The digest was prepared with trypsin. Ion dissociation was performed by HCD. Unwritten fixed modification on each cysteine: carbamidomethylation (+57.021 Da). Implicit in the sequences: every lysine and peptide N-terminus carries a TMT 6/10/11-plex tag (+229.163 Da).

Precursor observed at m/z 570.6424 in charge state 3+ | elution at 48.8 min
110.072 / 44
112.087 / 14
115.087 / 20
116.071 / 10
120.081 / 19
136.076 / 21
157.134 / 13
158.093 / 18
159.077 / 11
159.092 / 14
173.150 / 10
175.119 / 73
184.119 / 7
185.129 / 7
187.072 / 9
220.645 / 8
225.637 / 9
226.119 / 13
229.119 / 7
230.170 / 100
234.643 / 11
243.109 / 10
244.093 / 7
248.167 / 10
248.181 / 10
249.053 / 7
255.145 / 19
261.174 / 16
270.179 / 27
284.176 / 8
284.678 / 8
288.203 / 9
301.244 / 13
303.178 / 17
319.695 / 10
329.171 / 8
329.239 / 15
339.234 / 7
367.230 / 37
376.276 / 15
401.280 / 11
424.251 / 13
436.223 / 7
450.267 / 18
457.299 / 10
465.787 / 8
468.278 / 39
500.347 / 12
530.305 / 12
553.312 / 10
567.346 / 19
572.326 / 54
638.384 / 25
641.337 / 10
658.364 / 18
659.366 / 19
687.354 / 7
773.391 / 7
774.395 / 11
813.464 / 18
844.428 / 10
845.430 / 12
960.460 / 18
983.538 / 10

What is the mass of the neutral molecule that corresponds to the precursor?
It comes to 1708.905 Da, via (m/z − 1.00728) × 3.

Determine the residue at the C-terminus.
R = arginine.

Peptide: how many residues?
It has 13 residues.

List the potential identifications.
HTVALDADQNQIR [almost certain]

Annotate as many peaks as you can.
110.072 -> imm H | 112.087 -> imm R-NH3 | 158.093 -> y(1)-NH3 | 175.119 -> y(1) | 184.119 -> b(1)^2 | 225.637 -> b(2)-H2O^2 | 230.170 -> whole tag | 234.643 -> b(2)^2 | 284.176 -> b(3)^2 | 288.203 -> y(2) | 319.695 -> b(4)^2 | 339.234 -> a(1) | 367.230 -> b(1) | 450.267 -> b(2)-H2O | 468.278 -> b(2) | 530.305 -> y(4) | 567.346 -> b(3) | 638.384 -> b(4) | 641.337 -> y(5)-NH3 | 658.364 -> y(5) | 773.391 -> y(6) | 844.428 -> y(7)

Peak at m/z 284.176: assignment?
The signal at m/z 284.176 is annotated b(3)^2: the first 3 residues (HTV), charge 2+.